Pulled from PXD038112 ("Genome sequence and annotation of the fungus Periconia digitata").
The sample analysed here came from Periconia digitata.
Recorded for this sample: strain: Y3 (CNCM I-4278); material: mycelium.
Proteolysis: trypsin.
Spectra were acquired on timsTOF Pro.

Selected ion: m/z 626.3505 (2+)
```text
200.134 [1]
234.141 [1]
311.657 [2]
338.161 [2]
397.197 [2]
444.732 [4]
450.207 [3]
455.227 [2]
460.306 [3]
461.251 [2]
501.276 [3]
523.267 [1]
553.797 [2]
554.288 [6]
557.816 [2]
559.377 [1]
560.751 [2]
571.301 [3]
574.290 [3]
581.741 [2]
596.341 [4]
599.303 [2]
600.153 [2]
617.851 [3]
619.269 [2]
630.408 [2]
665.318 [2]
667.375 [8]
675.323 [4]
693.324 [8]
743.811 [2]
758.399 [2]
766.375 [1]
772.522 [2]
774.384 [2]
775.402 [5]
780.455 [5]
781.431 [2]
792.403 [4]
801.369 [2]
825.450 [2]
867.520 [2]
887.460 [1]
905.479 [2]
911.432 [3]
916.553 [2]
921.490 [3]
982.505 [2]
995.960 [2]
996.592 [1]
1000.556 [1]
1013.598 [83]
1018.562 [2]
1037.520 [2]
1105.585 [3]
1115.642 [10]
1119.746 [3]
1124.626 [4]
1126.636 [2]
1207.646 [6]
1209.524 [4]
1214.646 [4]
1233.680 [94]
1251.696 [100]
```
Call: HTPGSAAAVLLSK
Conf.: 0.99
Modified residues: none | Calculated monoisotopic mass: 1250.6983 Da | Precursor mass error: -9.5 ppm | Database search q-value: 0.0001 | Precursor neutral mass: 1250.686 Da | Order not shown by the fragments: G4-A7
Fragment ions: 234.141 is y2, 460.306 is y4, 559.377 is y5, 630.408 is y6, 916.553 is y10, 1013.598 is y11, 557.816 is y12²⁺, 311.657 is b7²⁺, 693.324 is b8, 792.403 is b9, 905.479 is b10, 1018.562 is b11, 1105.585 is b12, 996.592 is y11-NH3, 675.323 is b8-H2O, 338.161 is b8-H2O²⁺, 774.384 is b9-H2O, 887.460 is b10-H2O, 1000.556 is b11-H2O, 617.851 is precursor-NH3²⁺, 1251.696 is precursor